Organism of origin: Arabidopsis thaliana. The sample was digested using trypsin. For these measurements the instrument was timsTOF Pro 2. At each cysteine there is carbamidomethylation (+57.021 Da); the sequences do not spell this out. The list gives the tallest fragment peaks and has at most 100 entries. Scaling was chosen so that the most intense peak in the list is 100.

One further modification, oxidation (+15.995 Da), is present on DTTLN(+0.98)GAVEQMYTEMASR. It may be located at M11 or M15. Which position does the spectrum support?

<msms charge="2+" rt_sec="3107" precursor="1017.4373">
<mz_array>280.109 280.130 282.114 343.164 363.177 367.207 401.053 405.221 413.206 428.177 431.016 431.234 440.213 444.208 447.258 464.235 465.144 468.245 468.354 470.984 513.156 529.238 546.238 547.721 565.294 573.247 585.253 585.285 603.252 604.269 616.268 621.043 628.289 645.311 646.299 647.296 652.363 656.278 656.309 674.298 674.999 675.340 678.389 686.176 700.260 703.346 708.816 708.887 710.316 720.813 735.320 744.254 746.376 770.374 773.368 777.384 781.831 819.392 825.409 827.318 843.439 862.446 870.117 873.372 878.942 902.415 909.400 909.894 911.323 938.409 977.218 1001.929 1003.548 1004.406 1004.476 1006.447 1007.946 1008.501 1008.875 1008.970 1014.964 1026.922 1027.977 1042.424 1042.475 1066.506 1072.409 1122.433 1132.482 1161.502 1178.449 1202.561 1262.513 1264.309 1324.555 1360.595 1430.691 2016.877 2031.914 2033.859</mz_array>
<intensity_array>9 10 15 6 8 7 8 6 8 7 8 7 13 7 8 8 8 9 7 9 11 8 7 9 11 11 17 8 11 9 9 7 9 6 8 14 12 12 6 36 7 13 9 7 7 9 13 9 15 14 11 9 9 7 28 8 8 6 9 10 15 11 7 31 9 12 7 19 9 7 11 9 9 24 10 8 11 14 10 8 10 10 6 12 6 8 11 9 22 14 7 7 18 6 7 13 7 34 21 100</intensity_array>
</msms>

The modification is assigned to M15: DTTLN(+0.98)GAVEQMYTEM(+15.99)ASR. The site that agrees with y6 at 710.316, y7 at 873.372 and b11 at 1161.502 is M15 and not M11.

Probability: 0.98
Fragment assignments:
413.206: b4-H2O
546.238: b5
585.253: b6-H2O
603.252: b6
646.299: a7
656.278: b7-H2O
674.298: b7
710.316: y6
773.368: b8
873.372: y7
902.415: b9
909.400: y16++
1004.406: y8
1132.482: y9
1161.502: b11
1324.555: b12
1360.595: y11
2033.859: precursor